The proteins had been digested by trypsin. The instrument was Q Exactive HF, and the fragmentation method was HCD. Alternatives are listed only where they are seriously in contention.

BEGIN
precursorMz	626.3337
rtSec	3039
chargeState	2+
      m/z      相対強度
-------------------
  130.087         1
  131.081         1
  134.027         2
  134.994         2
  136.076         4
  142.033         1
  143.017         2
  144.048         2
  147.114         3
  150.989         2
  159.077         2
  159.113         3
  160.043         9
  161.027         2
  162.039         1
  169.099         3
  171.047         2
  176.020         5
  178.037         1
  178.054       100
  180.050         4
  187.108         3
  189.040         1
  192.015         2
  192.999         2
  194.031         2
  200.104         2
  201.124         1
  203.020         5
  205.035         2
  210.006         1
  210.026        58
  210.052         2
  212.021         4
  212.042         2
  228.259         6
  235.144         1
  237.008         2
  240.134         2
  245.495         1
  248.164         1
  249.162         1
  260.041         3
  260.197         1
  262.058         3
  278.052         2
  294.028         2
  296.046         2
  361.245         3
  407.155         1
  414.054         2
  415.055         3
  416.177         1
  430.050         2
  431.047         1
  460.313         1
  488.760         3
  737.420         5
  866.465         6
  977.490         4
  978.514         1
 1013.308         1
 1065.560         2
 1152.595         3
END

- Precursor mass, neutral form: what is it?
  Taking the proton mass 1.00728 off the m/z and then multiplying by 2 gives 1250.653 Da.

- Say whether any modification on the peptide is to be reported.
  No.

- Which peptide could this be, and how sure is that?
  VSAQEGGYVTLK
Match probability: 99%

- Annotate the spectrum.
  866.465 (y8) | 737.420 (y7) | 136.076 (imm. Y) | 977.490 (y9-NH3) | 361.245 (y3) | 187.108 (b2) | 488.760 (y9-H2O^2) | 147.114 (y1) | 159.113 (a2) | 169.099 (b2-H2O) | 1152.595 (y11) | 240.134 (b3-H2O) | 1065.560 (y10) | 260.197 (y2) | 130.087 (y1-NH3) | 460.313 (y4)